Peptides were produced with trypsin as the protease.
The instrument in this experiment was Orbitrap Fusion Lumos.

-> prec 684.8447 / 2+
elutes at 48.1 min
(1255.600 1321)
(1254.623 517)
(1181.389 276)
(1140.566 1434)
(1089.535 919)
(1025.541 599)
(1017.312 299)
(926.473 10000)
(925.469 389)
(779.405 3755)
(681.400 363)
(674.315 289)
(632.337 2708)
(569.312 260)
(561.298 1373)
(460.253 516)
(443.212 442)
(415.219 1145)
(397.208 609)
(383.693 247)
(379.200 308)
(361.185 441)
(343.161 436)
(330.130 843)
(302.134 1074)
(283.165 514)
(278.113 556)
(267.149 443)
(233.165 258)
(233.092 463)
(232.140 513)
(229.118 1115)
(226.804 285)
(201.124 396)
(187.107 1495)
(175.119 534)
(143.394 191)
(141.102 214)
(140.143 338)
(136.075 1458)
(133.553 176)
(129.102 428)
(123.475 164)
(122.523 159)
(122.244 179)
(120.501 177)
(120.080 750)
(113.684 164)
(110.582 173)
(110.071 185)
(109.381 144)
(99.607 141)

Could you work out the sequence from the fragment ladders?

The precursor ion at m/z 684.8447 carries charge 2+, so its neutral mass is 1367.675 Da.

y ladder (C-terminus first), start = water + proton (19.018):
y1 175.119: +156.101 = R
y2 232.140: +57.021 = G
y3 361.185: +129.045 = E
y4 460.253: +99.068 = V
y5 561.298: +101.045 = T
y6 632.337: +71.039 = A
y7 779.405: +147.068 = F
y8 926.473: +147.068 = F
y9 1025.541: +99.068 = V
y10 1140.566: +115.025 = tentatively D
y11 1255.600: +115.034 = D
Remainder from the last y ion to MH+: 113.08 = L/I

We read the b series from the N-terminus, starting from a proton (1.007):
b2 229.118: +228.111 = a gap that may be D + L/I, or E + V, or M + P (this step gives no order)
b4 443.212: +214.094 = a gap that may be D + V (this step gives no order)

So far the sequence reads LD<115.025>VFFATVEGR, with masses in place of the unread parts. Read L as L or I.

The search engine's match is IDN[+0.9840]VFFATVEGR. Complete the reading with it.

115.025: N[+0.9840], 115.027 by calculation
The whole peptide comes to 1367.672 Da, against 1367.675 measured.

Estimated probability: 98%
Peaks accounted for:
926.473  y8
779.405  y7
632.337  y6
1140.566  y10
561.298  y5
1255.600  y11
415.219  a4
229.118  b2
330.130  int(DN[+0.9840]V)
120.080  imm. F
1025.541  y9
175.119  y1
460.253  y4
232.140  y2
443.212  b4
361.185  y3
201.124  a2